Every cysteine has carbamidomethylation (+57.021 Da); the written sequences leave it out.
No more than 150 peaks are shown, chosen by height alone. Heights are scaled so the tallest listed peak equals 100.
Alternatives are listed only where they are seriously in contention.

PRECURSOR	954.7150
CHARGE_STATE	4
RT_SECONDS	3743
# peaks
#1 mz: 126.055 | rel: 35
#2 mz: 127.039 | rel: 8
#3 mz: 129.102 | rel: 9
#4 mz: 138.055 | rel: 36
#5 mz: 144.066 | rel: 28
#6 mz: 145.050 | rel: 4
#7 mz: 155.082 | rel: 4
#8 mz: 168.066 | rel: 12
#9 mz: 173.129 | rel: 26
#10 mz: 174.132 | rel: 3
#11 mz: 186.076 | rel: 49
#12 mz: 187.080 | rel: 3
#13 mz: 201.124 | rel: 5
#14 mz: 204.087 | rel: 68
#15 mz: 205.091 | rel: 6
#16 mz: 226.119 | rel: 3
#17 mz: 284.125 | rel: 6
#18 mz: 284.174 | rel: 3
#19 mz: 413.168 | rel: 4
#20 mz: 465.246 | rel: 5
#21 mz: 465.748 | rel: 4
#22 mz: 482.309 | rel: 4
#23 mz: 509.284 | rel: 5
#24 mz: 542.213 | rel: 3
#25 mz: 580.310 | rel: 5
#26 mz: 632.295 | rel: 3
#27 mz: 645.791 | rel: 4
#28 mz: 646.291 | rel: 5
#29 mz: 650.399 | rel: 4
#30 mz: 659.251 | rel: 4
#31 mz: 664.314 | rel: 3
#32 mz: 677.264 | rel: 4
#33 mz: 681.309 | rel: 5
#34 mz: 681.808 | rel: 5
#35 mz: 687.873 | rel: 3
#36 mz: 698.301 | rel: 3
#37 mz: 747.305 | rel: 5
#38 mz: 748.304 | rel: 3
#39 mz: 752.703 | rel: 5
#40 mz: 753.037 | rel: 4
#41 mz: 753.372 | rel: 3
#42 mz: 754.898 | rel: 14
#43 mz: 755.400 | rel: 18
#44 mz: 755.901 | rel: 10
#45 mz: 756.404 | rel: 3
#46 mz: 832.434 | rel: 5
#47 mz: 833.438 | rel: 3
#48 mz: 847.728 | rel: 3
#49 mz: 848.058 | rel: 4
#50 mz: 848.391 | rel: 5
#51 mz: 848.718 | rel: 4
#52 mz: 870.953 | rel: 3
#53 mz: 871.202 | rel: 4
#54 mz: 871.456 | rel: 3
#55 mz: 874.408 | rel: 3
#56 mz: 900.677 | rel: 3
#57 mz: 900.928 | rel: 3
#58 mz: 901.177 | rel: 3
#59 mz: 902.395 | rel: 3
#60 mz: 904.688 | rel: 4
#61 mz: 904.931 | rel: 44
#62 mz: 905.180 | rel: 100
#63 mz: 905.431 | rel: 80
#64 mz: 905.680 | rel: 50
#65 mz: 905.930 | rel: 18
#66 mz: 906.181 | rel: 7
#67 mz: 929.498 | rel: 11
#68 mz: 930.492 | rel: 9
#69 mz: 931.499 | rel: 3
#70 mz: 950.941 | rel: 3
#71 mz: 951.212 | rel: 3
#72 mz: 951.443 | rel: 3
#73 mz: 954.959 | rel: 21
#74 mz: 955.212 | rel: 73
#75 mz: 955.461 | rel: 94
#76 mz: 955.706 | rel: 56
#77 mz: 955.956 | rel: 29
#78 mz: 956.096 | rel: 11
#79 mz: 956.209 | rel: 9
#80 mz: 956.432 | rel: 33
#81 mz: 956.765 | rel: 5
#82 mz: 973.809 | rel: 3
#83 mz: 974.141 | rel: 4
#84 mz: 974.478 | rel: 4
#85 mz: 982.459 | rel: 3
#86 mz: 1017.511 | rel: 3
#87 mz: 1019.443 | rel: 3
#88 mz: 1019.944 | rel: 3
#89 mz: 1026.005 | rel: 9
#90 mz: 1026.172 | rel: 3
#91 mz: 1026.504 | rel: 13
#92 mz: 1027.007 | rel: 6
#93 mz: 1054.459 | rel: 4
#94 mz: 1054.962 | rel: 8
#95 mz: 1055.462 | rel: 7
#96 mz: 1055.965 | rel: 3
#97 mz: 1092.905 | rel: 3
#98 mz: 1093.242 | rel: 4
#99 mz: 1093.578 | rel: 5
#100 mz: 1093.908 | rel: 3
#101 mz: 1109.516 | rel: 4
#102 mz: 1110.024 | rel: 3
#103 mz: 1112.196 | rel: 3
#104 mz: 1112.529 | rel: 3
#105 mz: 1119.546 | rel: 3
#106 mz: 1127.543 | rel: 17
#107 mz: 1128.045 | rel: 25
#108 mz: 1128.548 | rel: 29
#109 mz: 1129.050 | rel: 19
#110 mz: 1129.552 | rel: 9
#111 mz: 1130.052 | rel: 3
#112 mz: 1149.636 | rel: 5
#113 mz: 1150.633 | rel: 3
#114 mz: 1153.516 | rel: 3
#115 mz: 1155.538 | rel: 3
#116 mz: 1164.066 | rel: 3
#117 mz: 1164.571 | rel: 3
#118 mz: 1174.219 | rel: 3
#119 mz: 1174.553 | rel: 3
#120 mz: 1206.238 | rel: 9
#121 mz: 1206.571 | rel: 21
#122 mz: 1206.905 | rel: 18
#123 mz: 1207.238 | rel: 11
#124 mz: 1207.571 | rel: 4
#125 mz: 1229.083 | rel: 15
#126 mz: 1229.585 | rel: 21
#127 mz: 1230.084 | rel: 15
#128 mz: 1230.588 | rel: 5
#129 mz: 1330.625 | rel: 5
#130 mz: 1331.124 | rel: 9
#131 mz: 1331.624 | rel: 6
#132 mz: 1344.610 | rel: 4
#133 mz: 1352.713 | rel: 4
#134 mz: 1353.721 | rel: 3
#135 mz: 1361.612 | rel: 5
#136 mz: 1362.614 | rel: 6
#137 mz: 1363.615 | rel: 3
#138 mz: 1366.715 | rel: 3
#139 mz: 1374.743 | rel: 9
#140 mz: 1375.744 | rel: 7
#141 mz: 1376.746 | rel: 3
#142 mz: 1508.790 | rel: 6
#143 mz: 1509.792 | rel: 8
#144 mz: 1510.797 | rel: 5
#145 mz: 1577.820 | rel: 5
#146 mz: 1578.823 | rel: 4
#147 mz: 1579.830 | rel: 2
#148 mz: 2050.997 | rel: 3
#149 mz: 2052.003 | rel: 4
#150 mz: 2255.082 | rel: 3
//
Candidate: SIPGEEEGVGGVGANHAPPDDNHAPPAADKPPPEPQHK
Assignment confidence: 0.60
Close rivals: none close
Assigned peaks:
y21(2+)+i	1128.548
a2	173.129
y21(2+)	1128.045
y21(2+)+2i	1129.050
y14(2+)+i	755.400
y14(2+)	754.898
y14(2+)+2i	755.901
y21(2+)+3i	1129.552
y1-H2O	129.102
y14+i	1509.792
y14	1508.790
y14+2i	1510.797
y4	509.284
b2	201.124
y7	832.434
y8(2+)	465.246
y8(2+)+i	465.748
y14(2+)+3i	756.404
y7+i	833.438
y2	284.174
a2+i	174.132

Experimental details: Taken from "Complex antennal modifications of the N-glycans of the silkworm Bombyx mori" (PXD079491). The sample was obtained from Bombyx mori. Experimental condition: extract: HILIC glycopeptide enrichment, trypsin in-solution digest. Digestion: trypsin. Acquisition details: instrument Q Exactive HF, fragmentation HCD.